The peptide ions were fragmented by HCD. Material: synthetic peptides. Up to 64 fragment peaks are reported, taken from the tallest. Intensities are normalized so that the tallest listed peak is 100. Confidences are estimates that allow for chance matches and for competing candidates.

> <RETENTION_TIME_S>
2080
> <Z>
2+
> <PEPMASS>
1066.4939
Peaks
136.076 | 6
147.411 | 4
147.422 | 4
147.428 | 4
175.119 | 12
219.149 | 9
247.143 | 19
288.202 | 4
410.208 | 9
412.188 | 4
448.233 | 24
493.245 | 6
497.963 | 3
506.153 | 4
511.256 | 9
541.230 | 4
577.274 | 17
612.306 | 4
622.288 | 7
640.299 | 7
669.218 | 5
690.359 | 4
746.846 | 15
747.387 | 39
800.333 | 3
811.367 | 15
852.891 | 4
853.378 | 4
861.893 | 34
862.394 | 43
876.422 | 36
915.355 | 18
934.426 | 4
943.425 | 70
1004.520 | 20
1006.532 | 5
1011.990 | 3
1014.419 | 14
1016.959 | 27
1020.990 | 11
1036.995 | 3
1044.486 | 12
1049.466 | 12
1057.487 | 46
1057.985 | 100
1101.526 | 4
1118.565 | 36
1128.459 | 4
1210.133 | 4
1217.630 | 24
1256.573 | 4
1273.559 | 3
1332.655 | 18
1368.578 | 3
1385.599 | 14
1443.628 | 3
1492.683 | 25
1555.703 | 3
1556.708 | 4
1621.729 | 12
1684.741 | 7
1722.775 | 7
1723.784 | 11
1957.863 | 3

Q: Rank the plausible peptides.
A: VFYTEC(cam)DVNKEGLEC(cam)LR
Probability correct: 99%

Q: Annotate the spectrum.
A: immonium Y = 136.076, y1 = 175.119, a2 = 219.149, b2 = 247.143, y2 = 288.202, b3 = 410.208, FYT internal = 412.188, y3 = 448.233, b4-H2O = 493.245, TEC(cam)D internal = 506.153, b4 = 511.256, FYTE internal = 541.230, y4 = 577.274, a5 = 612.306, b5-H2O = 622.288, b5 = 640.299, y5 = 690.359, y12(2+) = 746.846, y6 = 747.387, b6 = 800.333, y13(2+) = 811.367, y14-H2O(2+) = 852.891, y14-NH3(2+) = 853.378, y14(2+) = 861.893, y14(2+) M+1 = 862.394, y7 = 876.422, b7 = 915.355, y15-H2O(2+) = 934.426, y15(2+) = 943.425, y8 = 1004.520, b8 = 1014.419, y16(2+) = 1016.959, precursor-H2O(2+) = 1057.487, precursor-NH3(2+) = 1057.985, y9-NH3 = 1101.526, y9 = 1118.565, b9 = 1128.459, y10 = 1217.630, b10 = 1256.573, y11 = 1332.655, b11-NH3 = 1368.578, b11 = 1385.599, y12 = 1492.683, b13 = 1555.703, b13 M+1 = 1556.708, y13 = 1621.729, b14 = 1684.741, y14 = 1722.775, y14 M+1 = 1723.784, b16 = 1957.863

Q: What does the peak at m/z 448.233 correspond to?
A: At m/z 448.233: y3, corresponding to the last 3 residues (CLR), charge 1+.

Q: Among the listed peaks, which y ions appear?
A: y1, y2, y3, y4, y5, y6, y7, y8, y9, y10, y11, y12, y13, y14, y15 and y16.

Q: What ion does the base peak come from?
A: That's precursor-NH3(2+) at m/z 1057.985, in other words the whole peptide after loss of ammonia.